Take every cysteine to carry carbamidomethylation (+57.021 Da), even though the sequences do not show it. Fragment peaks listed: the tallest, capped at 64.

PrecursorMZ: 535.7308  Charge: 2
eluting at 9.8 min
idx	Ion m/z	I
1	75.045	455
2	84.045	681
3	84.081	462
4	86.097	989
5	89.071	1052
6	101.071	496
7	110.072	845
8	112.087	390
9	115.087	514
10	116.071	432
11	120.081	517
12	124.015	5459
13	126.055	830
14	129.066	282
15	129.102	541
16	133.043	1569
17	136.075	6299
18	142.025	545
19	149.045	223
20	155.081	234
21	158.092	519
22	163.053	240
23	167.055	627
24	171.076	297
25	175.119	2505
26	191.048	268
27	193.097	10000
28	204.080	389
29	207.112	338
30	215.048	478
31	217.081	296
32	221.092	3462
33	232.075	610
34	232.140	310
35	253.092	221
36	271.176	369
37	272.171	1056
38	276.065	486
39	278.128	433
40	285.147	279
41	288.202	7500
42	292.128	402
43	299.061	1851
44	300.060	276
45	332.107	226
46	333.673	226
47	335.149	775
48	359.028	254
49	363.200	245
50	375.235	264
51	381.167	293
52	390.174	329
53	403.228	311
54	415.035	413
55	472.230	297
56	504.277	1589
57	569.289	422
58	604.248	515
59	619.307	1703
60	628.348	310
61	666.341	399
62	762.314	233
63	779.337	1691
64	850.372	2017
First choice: GYACDTDLR
Confidence: 0.99
Modifications: only the fixed ones | Precursor error: -2.6 ppm | Explained intensity: 64% | Protein: Uromodulin (UMOD, P07911) | Organism: Homo sapiens | Precursor neutral mass: 1069.447 Da | Termini: one end was not made by the enzyme
Matched peaks: 86.097 -> imm L/I; 112.087 -> imm R-NH3; 133.043 -> imm C(cam); 136.075 -> imm Y; 158.092 -> y1-NH3; 175.119 -> y1; 193.097 -> a2; 204.080 -> int AC-CO; 217.081 -> int DT; 221.092 -> b2; 232.075 -> int AC; 271.176 -> y2-NH3; 276.065 -> int CD; 288.202 -> y2; 292.128 -> b3; 332.107 -> int DTD; 381.167 -> y6-H2O^2+; 390.174 -> y6^2+; 403.228 -> y3; 504.277 -> y4; 619.307 -> y5; 762.314 -> y6-NH3; 779.337 -> y6; 850.372 -> y7

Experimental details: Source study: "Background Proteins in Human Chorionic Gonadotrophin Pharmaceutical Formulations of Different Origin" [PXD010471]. The specimen is from Homo sapiens. Digestion enzyme: trypsin. Instrument = Q Exactive; fragmentation = HCD.